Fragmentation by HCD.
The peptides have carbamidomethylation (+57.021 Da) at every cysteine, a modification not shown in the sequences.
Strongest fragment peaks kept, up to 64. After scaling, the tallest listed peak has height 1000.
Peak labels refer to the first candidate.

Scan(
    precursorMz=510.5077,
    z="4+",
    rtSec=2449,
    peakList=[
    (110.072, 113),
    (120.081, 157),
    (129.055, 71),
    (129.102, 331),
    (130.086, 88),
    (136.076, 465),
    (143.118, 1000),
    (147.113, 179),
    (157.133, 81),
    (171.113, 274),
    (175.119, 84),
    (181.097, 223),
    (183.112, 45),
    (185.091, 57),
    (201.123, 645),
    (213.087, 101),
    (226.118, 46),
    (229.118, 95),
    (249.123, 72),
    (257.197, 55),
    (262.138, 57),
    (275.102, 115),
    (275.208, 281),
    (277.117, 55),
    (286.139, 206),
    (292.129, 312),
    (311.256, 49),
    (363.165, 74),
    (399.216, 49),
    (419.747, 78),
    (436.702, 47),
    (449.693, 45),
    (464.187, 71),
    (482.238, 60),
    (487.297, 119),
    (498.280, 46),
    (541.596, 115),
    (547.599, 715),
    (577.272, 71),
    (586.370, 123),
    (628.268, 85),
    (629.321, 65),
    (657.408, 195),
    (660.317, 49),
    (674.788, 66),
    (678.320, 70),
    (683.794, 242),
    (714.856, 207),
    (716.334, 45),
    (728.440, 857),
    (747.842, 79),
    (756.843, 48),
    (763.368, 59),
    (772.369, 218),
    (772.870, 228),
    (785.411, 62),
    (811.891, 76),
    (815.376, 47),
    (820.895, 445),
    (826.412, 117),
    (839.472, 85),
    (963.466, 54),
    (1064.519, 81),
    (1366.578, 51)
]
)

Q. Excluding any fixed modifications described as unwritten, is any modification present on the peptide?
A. None to report.

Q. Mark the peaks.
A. 147.113 y1 +K; 275.208 y2 +K; 826.412 y7; 963.466 y8 +H; 482.238 y8²⁺; 1064.519 y9 +T; 714.856 y13²⁺; 772.369 y14²⁺ +D; 820.895 y15²⁺ +P; 547.599 y15³⁺; 171.113 b2 +GL; 286.139 b3 +D; 129.102 y1-H2O; 130.086 y1-NH3; 257.197 y2-H2O; 763.368 y14-H2O²⁺; 811.891 y15-H2O²⁺; 143.118 a2; 185.091 internal-PD-CO; 201.123 internal-LD-CO; 213.087 internal-PD; 229.118 internal-LD; 464.187 internal-PDGGH; 577.272 internal-PDGGHL; 110.072 Imm-H; 120.081 Imm-F; 772.870 y14²⁺ isotope

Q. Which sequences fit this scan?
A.
- GLDLPDGGHLTHGFMTDKK: 99%

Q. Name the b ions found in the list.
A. b2 and b3.

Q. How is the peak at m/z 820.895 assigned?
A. m/z 820.895 represents y15²⁺, namely the last 15 residues (PDGGHLTHGFMTDKK), charge 2+.

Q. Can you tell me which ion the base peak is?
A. m/z: 143.118 | Ion: a2 | Description: the first 2 residues (GL), charge 1+, minus CO